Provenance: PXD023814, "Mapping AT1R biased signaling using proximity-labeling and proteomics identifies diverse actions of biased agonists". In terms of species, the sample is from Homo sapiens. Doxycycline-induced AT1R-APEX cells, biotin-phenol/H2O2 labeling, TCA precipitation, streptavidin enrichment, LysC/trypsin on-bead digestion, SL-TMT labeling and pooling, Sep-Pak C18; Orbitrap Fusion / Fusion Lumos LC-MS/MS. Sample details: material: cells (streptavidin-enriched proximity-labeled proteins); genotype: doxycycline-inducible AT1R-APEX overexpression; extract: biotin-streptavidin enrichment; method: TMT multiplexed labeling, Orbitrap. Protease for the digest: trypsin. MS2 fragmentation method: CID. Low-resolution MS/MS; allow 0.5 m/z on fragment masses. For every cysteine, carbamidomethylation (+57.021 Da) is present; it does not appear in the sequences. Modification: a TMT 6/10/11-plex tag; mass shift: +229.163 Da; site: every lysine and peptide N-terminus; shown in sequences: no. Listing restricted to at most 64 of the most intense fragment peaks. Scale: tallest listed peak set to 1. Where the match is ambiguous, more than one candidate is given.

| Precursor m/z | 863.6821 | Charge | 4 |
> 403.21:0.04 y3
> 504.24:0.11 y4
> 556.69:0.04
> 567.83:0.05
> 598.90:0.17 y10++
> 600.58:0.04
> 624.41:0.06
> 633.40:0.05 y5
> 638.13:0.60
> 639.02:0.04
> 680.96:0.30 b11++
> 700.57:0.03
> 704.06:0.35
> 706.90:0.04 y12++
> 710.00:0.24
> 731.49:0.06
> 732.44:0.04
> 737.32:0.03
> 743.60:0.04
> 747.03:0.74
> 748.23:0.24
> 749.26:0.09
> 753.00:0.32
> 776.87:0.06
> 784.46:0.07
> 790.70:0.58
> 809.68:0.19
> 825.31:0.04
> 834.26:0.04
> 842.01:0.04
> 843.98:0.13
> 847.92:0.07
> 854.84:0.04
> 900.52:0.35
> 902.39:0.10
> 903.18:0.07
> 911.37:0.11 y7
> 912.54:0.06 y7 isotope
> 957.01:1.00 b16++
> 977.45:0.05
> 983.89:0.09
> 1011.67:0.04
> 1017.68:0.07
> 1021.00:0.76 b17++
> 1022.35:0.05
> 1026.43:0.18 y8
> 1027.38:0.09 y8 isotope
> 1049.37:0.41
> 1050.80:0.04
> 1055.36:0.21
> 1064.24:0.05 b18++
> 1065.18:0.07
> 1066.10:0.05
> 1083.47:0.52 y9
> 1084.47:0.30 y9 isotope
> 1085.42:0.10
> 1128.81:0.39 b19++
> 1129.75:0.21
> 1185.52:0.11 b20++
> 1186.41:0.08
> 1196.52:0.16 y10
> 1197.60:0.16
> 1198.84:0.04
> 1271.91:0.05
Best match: LTCADTTAALLTSHLLQSEIGDYDETLDR
Probability correct: 0.90
Mods: only the fixed ones | Backbone bonds with an ion: 11 of 28 | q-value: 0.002 | Order taken from the database: L1-L11, T12-L16, Y23-D24, L27-R29